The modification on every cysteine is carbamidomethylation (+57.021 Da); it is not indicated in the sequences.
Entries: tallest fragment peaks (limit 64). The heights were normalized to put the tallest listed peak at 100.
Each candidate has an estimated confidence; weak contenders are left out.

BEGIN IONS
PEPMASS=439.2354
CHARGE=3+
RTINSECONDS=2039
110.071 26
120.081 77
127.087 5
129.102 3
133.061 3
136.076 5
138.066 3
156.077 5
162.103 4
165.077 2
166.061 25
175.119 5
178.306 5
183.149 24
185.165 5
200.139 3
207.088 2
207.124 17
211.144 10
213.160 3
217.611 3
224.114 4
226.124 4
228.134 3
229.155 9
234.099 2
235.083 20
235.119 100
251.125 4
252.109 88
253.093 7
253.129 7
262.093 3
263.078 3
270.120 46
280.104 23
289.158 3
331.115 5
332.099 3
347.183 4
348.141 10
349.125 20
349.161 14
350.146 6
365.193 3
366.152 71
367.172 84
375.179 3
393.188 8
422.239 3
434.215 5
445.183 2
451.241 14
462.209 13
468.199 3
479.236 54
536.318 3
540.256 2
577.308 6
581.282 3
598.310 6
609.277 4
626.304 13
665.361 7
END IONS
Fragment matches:
133.06: y1 +N
270.12: y2 +H
367.17: y3 +P
577.31: y5 +PI
289.16: y5++
252.11: b2 +NH
366.15: b3 +N
479.24: b4 +I
626.30: b5 +F
253.09: y2-NH3
349.16: y3-H2O
350.15: y3-NH3
234.10: b2-H2O
235.08: b2-NH3
348.14: b3-H2O
349.13: b3-NH3
462.21: b4-NH3
609.28: b5-NH3
224.11: a2
451.24: a4
598.31: a5
183.15: internal-IP-CO
200.14: internal-NI-CO
207.12: internal-PH-CO
211.14: internal-IP
228.13: internal-NI
235.12: internal-PH
365.19: internal-HNI
110.07: H immonium
120.08: F immonium
Candidates:
  NHNIFIPIPHN (99%)
Error: +0.8 ppm | Taxon: Scylla paramamosain | Neutral mass: 1314.684 Da | Peptide ends: one end was not made by the enzyme

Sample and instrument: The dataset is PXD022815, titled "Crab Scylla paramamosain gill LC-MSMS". The sample was obtained from Scylla paramamosain. Digestion of the proteins employed trypsin. Data were collected with HCD fragmentation on Orbitrap Fusion Lumos.